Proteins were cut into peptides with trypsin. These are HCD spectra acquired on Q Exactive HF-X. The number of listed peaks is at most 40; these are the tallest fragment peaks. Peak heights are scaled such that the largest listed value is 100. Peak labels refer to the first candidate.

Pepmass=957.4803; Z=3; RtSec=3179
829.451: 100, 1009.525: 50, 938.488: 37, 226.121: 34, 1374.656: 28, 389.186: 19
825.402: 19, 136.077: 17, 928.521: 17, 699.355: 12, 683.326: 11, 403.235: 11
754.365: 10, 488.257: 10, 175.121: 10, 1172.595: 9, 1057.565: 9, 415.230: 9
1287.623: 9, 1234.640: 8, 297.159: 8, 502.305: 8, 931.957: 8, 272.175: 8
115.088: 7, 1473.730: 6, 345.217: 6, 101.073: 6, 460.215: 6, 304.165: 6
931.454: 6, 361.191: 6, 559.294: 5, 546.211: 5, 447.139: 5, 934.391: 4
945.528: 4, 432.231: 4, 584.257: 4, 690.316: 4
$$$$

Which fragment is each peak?
- immonium Q, 101.073
- immonium Y, 136.077
- y1, 175.121
- PQ internal, 226.121
- APQ internal, 297.159
- y2, 304.165
- PQY internal, 389.186
- y3, 403.235
- y7 2+, 415.230
- SDDE internal, 447.139
- PQYV internal, 488.257
- y4, 502.305
- b5, 584.257
- b6, 683.326
- PQYVSD internal, 690.316
- b13 2+, 699.355
- b7, 754.365
- b8, 825.402
- y7, 829.451
- y8, 928.521
- y16 2+, 931.454
- y16 2+ isotope, 931.957
- b9, 938.488
- b10-CH4SO, 945.528
- b10, 1009.525
- y9, 1057.565
- y10, 1172.595
- b12, 1234.640
- y11, 1287.623
- y12, 1374.656
- y13, 1473.730

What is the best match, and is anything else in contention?
DIAM[+15.9949]HVAAIAPQYVSDDEVPTEVVER
Match probability: 99%

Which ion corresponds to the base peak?
It is y7 at m/z 829.451: the last 7 residues (PTEVVER), charge 1+.

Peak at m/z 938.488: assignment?
The ion b9 gives the peak at m/z 938.488; it corresponds to the first 9 residues (DIAMHVAAI), charge 1+.

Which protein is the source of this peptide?
Elongation factor Ts (tsf, A0A9Q3T072, Leuconostoc gasicomitatum), residues 178 to 203.

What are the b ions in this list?
b5, b6, b7, b8, b9, b10, b12 and b13.